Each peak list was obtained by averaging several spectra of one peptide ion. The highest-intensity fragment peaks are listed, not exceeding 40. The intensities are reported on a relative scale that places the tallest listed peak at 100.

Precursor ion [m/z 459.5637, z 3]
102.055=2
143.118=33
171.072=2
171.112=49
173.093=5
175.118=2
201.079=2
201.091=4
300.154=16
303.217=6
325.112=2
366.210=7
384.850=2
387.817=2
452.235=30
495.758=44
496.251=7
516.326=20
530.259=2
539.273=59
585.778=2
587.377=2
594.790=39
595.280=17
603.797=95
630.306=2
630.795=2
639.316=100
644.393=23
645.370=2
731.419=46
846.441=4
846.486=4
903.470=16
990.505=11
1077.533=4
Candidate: VAESSGDSGANVKR
Chance of being right: 99%
Modified residues: none; Elemental formula: C54H93N19O23; Monoisotopic mass: 1375.6692 Da; Share of listed intensity explained: 97%; Bonds covered: 12 of 13; Stretches of unproven order: N11-V12
Explained peaks:
102.055=2 Imm-E
143.118=33 a2+
171.072=2 ?
171.112=49 b2+
173.093=5 int(AE-CO)
175.118=2 y1+
201.079=2 ?
201.091=4 int(AE)
300.154=16 b3+
303.217=6 y2+
325.112=2 ?
366.210=7 y7++
384.850=2 ?
387.817=2 ?
452.235=30 y9++
495.758=44 y10++
496.251=7 y10++ iso1
516.326=20 y4+
530.259=2 y11-H2O++
539.273=59 y11++
585.778=2 ?
587.377=2 y5+
594.790=39 y12-H2O++
595.280=17 y12-NH3++
603.797=95 y12++
630.306=2 y13-H2O++
630.795=2 y13-NH3++
639.316=100 y13++
644.393=23 y6+
645.370=2 ?
731.419=46 y7+
846.441=4 y8+
846.486=4 ?
903.470=16 y9+
990.505=11 y10+
1077.533=4 y11+

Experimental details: Sample source (organism): Zea mays. Fragmentation | CID.